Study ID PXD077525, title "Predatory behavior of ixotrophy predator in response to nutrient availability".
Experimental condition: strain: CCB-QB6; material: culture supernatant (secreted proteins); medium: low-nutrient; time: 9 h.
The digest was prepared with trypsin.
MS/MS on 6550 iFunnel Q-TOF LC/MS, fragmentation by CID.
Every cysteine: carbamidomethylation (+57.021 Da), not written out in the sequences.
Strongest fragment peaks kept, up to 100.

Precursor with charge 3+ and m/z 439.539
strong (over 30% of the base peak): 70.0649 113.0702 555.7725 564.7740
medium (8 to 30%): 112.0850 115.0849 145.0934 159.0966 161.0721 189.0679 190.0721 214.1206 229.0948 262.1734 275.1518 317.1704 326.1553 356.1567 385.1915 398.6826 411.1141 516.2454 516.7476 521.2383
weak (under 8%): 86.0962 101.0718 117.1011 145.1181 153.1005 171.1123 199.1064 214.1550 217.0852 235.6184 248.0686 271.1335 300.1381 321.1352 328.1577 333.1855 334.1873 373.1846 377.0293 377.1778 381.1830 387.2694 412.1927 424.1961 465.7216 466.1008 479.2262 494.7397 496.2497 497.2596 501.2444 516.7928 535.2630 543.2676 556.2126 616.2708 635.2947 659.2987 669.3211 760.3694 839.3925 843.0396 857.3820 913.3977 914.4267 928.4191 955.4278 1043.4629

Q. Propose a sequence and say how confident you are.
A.
- GMPTN(+0.98)RYYASR - 0.98

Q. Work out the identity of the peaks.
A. imm(P) at 70.0649 | imm(R-NH3) at 112.0850 | a2 at 161.0721 | b2 at 189.0679 | b6-NH3^2 at 321.1352 | y3 at 333.1855 | y7^2 at 465.7216 | y4-NH3 at 479.2262 | y4 at 496.2497 | y8^2 at 516.2454 | y9^2 at 564.7740

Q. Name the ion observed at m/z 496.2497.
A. What appears at m/z 496.2497 is y4, namely the last 4 residues (YASR), charge 1+.

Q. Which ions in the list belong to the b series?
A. b2.

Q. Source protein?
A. Peptidase S8 and S53 subtilisin kexin sedolisin (SGRA_3171, H6L0U3, Saprospira grandis), residues 188 to 198.